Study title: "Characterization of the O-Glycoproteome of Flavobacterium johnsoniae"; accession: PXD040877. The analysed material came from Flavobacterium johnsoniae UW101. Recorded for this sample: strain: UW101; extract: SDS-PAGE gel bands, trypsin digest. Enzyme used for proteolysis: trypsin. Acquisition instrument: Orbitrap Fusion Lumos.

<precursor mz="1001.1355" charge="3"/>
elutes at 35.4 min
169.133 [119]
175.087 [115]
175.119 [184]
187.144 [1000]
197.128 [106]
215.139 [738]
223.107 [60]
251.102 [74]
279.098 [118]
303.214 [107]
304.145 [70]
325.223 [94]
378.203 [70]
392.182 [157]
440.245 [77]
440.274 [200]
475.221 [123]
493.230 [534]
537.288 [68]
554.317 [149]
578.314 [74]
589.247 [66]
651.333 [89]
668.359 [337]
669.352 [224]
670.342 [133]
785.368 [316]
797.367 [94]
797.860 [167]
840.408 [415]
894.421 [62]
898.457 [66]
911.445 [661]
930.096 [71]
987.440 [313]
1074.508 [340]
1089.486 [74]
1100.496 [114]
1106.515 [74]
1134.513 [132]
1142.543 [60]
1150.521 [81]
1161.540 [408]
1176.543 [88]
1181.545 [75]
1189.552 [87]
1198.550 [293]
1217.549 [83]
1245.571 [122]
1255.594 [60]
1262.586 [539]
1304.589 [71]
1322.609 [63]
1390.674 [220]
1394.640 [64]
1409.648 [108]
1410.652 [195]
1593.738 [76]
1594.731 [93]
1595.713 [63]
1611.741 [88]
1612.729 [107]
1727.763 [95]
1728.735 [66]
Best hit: TLYDIPVKDTEDW[Oxidation]FTSYAGDNNHKR
How sure: 90%
Mods: oxidation on W13 | Theoretical neutral mass: 3000.3890 Da | Error: -1.4 ppm | Matched intensity: 72% | Cleavages seen: 17 of 24 | From protein: YD repeat protein (Fjoh_0606, A5FMC0) | Residues: 2330-2354
Peaks accounted for:
169.133 [119] "unassigned"
175.087 [115] "unassigned"
175.119 [184] "y1"
187.144 [1000] "a2"
197.128 [106] "b2-H2O"
215.139 [738] "b2"
223.107 [60] "internal-SY-CO"
251.102 [74] "internal-SY"
279.098 [118] "internal-YD"
303.214 [107] "y2"
304.145 [70] "unassigned"
325.223 [94] "internal-PVK"
378.203 [70] "b3"
392.182 [157] "internal-LYD"
440.245 [77] "unassigned"
440.274 [200] "y3"
475.221 [123] "b4-H2O"
493.230 [534] "b4"
537.288 [68] "y4-NH3"
554.317 [149] "y4"
578.314 [74] "unassigned"
589.247 [66] "unassigned"
651.333 [89] "y5-NH3"
668.359 [337] "y5"
669.352 [224] "unassigned"
670.342 [133] "internal-PVKDTE"
785.368 [316] "unassigned"
797.367 [94] "y13-H2O^2+"
797.860 [167] "y13-NH3^2+"
840.408 [415] "y7"
894.421 [62] "y8-NH3"
898.457 [66] "unassigned"
911.445 [661] "y8"
930.096 [71] "unassigned"
987.440 [313] "unassigned"
1074.508 [340] "y9"
1089.486 [74] "unassigned"
1100.496 [114] "y18^2+"
1106.515 [74] "unassigned"
1134.513 [132] "unassigned"
1142.543 [60] "unassigned"
1150.521 [81] "unassigned"
1161.540 [408] "y10"
1176.543 [88] "unassigned"
1181.545 [75] "unassigned"
1189.552 [87] "y20-H2O^2+"
1198.550 [293] "y20^2+"
1217.549 [83] "unassigned"
1245.571 [122] "y11-NH3"
1255.594 [60] "unassigned"
1262.586 [539] "y11"
1304.589 [71] "unassigned"
1322.609 [63] "unassigned"
1390.674 [220] "b12"
1394.640 [64] "unassigned"
1409.648 [108] "y12"
1410.652 [195] "unassigned"
1593.738 [76] "unassigned"
1594.731 [93] "unassigned"
1595.713 [63] "unassigned"
1611.741 [88] "y13"
1612.729 [107] "unassigned"
1727.763 [95] "unassigned"
1728.735 [66] "unassigned"